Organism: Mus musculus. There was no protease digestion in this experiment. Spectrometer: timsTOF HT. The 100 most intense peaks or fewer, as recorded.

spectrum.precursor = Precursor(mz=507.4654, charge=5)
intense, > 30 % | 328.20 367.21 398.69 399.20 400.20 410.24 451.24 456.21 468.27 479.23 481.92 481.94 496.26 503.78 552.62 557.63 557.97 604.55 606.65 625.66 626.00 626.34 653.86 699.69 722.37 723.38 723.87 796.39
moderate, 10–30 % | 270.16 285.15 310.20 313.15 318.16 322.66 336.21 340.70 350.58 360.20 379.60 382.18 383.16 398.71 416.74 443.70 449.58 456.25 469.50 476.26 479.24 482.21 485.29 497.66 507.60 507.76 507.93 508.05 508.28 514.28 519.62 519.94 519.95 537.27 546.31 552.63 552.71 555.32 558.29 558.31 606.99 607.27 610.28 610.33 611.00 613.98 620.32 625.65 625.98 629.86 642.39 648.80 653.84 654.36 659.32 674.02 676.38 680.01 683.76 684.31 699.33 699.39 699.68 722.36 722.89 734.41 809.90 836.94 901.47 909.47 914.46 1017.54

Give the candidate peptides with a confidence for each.
- RGPQGYGFNLHSDKSRPGQYIR (0.99)

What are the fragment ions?
367.21 = y6++, 468.27 = a5, 479.23 = b5-NH3, 481.92 = y12+++, 496.26 = b5, 519.62 = y13+++, 519.95 = y13+++ isotope, 537.27 = b10-NH3++, 557.63 = y14+++, 557.97 = y14+++ isotope, 606.65 = y15+++, 606.99 = y15+++ isotope, 610.33 = y10++, 625.66 = y16+++, 626.00 = y16+++ isotope, 653.86 = y11++, 654.36 = y11++ isotope, 659.32 = b6, 680.01 = y17+++, 699.33 = b7-NH3, 722.37 = y12++, 909.47 = y15++

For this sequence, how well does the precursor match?
Calc. m/z 507.4620, error +6.8 ppm.

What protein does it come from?
Na(+)/H(+) exchange regulatory cofactor NHE-RF2 (Nherf2, Q9JHL1), residues 156 to 177.

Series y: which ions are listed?
y6, y10, y11, y12, y13, y14, y15, y16 and y17.

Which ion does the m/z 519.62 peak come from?
The peak at m/z 519.62 belongs to y13+++, i.e. the last 13 residues (LHSDKSRPGQYIR), charge 3+.